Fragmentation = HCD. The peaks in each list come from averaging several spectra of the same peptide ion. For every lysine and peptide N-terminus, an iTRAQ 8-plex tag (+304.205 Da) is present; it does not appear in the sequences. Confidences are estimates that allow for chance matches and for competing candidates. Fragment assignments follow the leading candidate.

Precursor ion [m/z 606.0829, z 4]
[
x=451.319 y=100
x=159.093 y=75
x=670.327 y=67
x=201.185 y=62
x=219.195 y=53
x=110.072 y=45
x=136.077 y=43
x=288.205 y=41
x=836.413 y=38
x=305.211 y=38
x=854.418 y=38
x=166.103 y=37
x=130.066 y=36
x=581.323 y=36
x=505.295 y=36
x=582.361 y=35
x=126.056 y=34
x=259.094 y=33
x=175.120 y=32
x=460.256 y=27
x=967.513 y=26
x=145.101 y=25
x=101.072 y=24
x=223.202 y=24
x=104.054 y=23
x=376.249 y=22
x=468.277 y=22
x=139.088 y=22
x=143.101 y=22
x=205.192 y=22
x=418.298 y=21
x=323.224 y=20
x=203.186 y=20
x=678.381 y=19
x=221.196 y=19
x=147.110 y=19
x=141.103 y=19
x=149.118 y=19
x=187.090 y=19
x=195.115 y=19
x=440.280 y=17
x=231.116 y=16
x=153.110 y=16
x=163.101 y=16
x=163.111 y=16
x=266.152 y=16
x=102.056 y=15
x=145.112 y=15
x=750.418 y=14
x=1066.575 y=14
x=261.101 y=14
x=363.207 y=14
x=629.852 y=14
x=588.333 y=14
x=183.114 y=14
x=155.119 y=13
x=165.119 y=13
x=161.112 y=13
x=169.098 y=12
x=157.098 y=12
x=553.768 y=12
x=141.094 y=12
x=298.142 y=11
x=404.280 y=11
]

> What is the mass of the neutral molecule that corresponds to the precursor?
Take the m/z, subtract 1.00728, multiply what remains by 4, and you get 2420.302 Da.

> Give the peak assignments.
451.319  y1 +K
582.361  y2 +M
581.323  y7²⁺
629.852  y8²⁺ +P
678.381  y9²⁺ +P
468.277  b1 +Y
670.327  b3 +SD
854.418  b5 +PS
967.513  b6 +I
1066.575  b7 +V
836.413  b5-H2O
440.280  a1
266.152  PPA internal
363.207  PPPA internal
460.256  PPPPA internal
101.072  immonium Q
104.054  immonium M
136.077  immonium Y
159.093  immonium W
305.211  cleaved tag

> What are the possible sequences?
{"YSDPSIVPPPPAWQMK": 0.99}